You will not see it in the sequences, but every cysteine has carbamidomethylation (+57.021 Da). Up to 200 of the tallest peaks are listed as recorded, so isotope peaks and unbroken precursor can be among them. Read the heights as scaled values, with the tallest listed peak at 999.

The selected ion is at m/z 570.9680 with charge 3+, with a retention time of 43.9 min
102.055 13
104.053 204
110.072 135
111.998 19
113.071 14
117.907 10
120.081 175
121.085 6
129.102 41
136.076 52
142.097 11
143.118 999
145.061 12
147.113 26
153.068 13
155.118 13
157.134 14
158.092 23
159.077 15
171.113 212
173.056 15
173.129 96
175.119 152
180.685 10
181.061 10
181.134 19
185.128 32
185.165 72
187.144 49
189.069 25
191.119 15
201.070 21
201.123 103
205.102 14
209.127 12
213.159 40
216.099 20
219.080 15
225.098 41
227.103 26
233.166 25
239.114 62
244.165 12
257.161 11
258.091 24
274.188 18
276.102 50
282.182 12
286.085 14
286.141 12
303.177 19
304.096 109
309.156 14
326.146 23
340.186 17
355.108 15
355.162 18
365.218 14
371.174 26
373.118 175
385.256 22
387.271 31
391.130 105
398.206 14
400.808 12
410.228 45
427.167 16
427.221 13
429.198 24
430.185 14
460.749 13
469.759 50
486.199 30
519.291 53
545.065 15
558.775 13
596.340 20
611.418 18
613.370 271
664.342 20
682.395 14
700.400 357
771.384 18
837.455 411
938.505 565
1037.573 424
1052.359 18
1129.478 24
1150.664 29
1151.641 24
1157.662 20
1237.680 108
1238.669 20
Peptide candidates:
* AVDGMSIVTHSPEIVR 99%
Mass error: +3.0 ppm; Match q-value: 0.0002; Protein match: Hydrogenase, Fe-only (TPE_0919, S5ZTE2); Position in protein: 69-84; Neutral mass: 1709.882 Da
Ions assigned: 102.055: immonium E; 104.053: immonium M; 110.072: immonium H; 143.118: a2; 145.061: internal DG-28; 158.092: y1-17; 171.113: b2; 173.056: internal DG; 173.129: internal SI-28; 175.119: y1; 185.165: internal IV-28; 189.069: internal GM; 201.070: internal MS-18; 201.123: internal SI; 213.159: internal IV; 219.080: internal MS; 225.098: internal HS; 227.103: internal PE; 239.114: internal TH; 257.161: y2-17; 258.091: internal GMS-18; 274.188: y2; 276.102: internal GMS; 286.141: b3; 304.096: internal DGM; 326.146: internal THS; 340.186: internal PEI; 387.271: y3; 391.130: internal DGMS; 410.228: y7-18^2; 427.221: internal SPEI; 460.749: y8-18^2; 469.759: y8^2; 519.291: y9^2; 596.340: y5-17; 613.370: y5; 682.395: y6-18; 700.400: y6; 837.455: y7; 938.505: y8; 1037.573: y9; 1150.664: y10; 1237.680: y11

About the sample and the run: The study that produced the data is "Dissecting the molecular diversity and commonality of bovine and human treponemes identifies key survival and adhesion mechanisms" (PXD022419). Recorded for this sample: organism: Treponema pedis; material: cell pellet. Proteolytic enzyme: trypsin. MS instrument: Q Exactive.